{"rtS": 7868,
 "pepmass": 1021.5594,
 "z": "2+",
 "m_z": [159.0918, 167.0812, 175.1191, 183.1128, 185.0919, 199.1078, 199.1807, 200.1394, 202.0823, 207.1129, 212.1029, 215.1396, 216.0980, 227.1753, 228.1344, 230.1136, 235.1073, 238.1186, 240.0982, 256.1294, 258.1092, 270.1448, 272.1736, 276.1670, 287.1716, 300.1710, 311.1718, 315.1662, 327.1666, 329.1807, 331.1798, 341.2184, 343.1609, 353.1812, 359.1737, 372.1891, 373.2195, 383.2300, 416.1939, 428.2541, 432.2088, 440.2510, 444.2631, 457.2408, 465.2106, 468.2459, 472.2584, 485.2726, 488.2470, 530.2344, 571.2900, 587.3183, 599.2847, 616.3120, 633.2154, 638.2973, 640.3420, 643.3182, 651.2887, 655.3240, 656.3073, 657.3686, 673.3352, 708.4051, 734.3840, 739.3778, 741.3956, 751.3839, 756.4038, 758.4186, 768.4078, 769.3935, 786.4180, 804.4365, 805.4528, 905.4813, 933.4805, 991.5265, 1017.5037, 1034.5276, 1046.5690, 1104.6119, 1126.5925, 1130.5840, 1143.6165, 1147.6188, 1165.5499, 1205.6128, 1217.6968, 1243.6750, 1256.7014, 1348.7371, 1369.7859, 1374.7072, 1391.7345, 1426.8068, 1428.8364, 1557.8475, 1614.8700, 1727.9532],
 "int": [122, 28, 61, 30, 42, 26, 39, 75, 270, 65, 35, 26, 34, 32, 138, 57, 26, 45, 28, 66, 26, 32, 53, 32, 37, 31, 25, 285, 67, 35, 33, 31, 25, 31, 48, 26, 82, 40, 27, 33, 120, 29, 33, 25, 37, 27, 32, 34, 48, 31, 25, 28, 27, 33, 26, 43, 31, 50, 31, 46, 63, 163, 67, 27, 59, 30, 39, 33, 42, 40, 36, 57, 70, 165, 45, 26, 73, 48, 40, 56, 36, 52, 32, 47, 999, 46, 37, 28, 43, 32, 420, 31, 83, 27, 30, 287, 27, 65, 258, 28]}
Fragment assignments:
| m/z | ion |
|---|---|
| 175.1191 | y(1) |
| 276.1670 | y(2) |
| 657.3686 | y(6) |
| 804.4365 | y(7) |
| 933.4805 | y(8) |
| 1046.5690 | y(9) |
| 1143.6165 | y(10) |
| 1256.7014 | y(11) |
| 1369.7859 | y(12) |
| 1426.8068 | y(13) |
| 1557.8475 | y(14) |
| 1614.8700 | y(15) |
| 1727.9532 | y(16) |
| 202.0823 | b(2) |
| 315.1662 | b(3) |
| 428.2541 | b(4) |
| 485.2726 | b(5) |
| 616.3120 | b(6) |
| 673.3352 | b(7) |
| 786.4180 | b(8) |
| 640.3420 | y(6)-NH3 |
| 1126.5925 | y(10)-NH3 |
| 468.2459 | b(5)-NH3 |
| 599.2847 | b(6)-NH3 |
| 655.3240 | b(7)-H2O |
| 656.3073 | b(7)-NH3 |
| 768.4078 | b(8)-H2O |
| 769.3935 | b(8)-NH3 |
| 287.1716 | a(3) |
| 758.4186 | a(8) |
| 199.1807 | int(LI-CO) |
| 200.1394 | int(NL-CO) |
| 227.1753 | int(LI) |
| 228.1344 | int(NL) |
| 341.2184 | int(NLI) |
| 359.1737 | int(IGMG) |
Likeliest peptide: SNLIGMGILPLEFPQGVTR
Probability: 99%
Mods: none; Formula: C92H152N24O26S; Cleavages seen: 14 of 18

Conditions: The digesting enzyme was trypsin. Instrument: Q Exactive HF, HCD.